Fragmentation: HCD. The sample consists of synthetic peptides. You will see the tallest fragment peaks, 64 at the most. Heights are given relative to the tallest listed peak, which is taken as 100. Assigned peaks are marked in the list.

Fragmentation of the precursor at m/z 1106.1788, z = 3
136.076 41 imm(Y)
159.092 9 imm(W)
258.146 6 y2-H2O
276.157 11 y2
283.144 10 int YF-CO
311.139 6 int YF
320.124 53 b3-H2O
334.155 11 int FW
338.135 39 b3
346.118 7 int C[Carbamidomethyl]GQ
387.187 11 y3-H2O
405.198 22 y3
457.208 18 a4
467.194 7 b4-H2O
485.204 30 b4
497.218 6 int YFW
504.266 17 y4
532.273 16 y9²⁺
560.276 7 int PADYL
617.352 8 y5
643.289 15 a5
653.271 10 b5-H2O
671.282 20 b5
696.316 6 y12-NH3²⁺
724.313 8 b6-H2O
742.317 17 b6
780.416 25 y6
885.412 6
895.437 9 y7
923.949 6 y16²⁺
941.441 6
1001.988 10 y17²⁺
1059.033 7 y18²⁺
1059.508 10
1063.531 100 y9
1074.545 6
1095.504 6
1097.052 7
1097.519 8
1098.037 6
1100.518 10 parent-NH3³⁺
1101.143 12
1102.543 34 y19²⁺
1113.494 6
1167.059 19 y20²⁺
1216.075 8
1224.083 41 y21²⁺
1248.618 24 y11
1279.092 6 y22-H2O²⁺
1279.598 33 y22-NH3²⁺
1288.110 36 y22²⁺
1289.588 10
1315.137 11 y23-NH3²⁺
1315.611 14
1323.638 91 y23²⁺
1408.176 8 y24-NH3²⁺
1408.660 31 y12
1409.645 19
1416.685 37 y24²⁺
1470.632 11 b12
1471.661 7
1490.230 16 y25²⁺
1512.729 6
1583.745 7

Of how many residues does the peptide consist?
It has 28 residues.

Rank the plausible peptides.
SSYFWAQNESNRPDLLC[Carbamidomethyl]GQPADYLVEEK [very high, 99%]

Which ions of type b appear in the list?
b3, b4, b5, b6 and b12.

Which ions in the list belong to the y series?
y2, y3, y4, y5, y6, y7, y9, y11, y12, y16, y17, y18, y19, y20, y21, y22, y23, y24 and y25.